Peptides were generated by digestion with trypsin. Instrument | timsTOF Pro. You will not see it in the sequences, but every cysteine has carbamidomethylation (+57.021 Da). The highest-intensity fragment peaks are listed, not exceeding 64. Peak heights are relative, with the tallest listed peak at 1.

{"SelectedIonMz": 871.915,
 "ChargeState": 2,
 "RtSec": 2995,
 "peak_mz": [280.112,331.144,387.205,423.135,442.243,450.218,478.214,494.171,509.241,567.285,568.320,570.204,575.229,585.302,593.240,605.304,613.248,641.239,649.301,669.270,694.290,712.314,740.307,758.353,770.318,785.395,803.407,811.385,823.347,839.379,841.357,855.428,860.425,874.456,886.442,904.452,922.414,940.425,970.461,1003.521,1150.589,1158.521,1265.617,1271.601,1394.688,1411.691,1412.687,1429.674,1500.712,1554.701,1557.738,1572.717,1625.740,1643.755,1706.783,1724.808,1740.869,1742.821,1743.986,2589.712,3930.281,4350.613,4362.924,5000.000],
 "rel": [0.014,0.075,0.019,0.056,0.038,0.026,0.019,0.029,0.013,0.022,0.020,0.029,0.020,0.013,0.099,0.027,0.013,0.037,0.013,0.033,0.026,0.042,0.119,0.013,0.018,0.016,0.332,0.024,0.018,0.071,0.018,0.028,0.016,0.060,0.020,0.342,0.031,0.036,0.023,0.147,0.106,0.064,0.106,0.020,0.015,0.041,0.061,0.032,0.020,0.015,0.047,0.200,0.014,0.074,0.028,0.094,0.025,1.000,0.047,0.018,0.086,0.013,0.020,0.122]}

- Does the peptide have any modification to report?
  No, nothing to report.

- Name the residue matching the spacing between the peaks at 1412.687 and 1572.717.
  Delta = 160.030; match: cysteine (C) with carbamidomethylation (residue mass 160.031).

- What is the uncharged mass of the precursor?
  1741.815 Da, calculated as (m/z − 1.00728) × 2.

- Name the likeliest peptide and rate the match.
  VACFDFVTPTYHGTK
Match confidence: almost certain, 99%

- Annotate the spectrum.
  442.243 is y4, 605.304 is y5 +Y, 803.407 is y7 +PT, 904.452 is y8 +T, 1003.521 is y9 +V, 1150.589 is y10 +F, 1265.617 is y11 +D, 1412.687 is y12 +F, 1572.717 is y13 +C, 1643.755 is y14 +A, 331.144 is b3 +VAC, 478.214 is b4 +F, 593.240 is b5 +D, 740.307 is b6 +F, 839.379 is b7 +V, 940.425 is b8 +T, 785.395 is y7-H2O, 886.442 is y8-H2O, 567.285 is y10-NH3 2+, 1394.688 is y12-H2O, 1554.701 is y13-H2O, 1625.740 is y14-H2O, 575.229 is b5-H2O, 922.414 is b8-H2O, 450.218 is a4, 712.314 is a6, 811.385 is a7, 1742.821 is p, 423.135 is CFD internal, 494.171 is ACFD internal, 509.241 is FDFV internal, 570.204 is CFDF internal

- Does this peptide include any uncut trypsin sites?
  Missed sites: 0.